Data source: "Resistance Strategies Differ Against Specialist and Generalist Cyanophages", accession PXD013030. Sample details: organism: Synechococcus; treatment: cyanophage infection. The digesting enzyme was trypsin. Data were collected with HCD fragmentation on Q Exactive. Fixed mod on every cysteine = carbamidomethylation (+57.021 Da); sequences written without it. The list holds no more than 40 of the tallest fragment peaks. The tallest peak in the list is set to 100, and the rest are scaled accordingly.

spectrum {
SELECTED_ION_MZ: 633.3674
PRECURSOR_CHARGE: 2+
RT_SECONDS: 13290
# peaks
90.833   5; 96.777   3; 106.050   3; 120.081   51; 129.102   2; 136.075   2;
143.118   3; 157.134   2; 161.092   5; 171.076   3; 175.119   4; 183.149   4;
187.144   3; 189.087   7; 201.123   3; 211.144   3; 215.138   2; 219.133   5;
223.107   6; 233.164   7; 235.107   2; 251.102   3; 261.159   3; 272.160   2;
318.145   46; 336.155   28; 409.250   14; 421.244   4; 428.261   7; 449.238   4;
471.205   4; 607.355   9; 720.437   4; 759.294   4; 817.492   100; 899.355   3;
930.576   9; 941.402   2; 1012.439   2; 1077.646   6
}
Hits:
1. TSFLPITLFAR (prob. 99%)
Modifications: none
Molecular formula: C61H96N14O15
Mass error: +1.8 ppm
Intensity explained: 84%
Cleavages seen: 6 of 10
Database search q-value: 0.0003
Measured neutral mass: 1264.720 Da
Peptide ends: one end was not made by the enzyme
Order not shown by the fragments: T1-S2, T7-A10
Peak labels: y1 at 175.119 | y5 at 607.355 | y6 at 720.437 | y7 at 817.492 | y7++ at 409.250 | y8 at 930.576 | y9 at 1077.646 | b2 at 189.087 | b3 at 336.155 | b4 at 449.238 | b2-H2O at 171.076 | b3-H2O at 318.145 | a2 at 161.092 | a4 at 421.244 | int. LP-CO at 183.149 | int. IT-CO at 187.144 | int. LP at 211.144 | int. IT at 215.138 | int. FL-CO at 233.164 | int. SF at 235.107 | int. FL at 261.159 | imm F at 120.081